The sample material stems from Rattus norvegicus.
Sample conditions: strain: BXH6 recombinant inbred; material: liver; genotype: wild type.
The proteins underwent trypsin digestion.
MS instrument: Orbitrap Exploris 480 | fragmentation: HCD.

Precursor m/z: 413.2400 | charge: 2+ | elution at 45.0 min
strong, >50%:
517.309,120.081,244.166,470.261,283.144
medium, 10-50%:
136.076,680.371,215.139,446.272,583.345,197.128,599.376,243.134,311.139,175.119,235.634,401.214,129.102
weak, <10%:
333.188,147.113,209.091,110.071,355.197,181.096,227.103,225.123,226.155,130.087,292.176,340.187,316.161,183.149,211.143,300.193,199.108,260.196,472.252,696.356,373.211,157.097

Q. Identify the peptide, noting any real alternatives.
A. ELLPEPK
Match confidence: 99%

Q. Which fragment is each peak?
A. 147.113 is y(1), 244.166 is y(2), 373.211 is y(3), 470.261 is y(4), 235.634 is y(4)²⁺, 583.345 is y(5), 292.176 is y(5)²⁺, 243.134 is b(2), 129.102 is y(1)-H2O, 130.087 is y(1)-NH3, 226.155 is y(2)-H2O, 355.197 is y(3)-H2O, 225.123 is b(2)-H2O, 215.139 is a(2), 340.187 is internal LPE

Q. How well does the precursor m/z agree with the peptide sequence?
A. From the calculated m/z, 413.2395, an error of +1.3 ppm follows.

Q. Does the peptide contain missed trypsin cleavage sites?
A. None present.

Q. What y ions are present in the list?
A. y1, y2, y3, y4 and y5.

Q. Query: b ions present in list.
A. b2.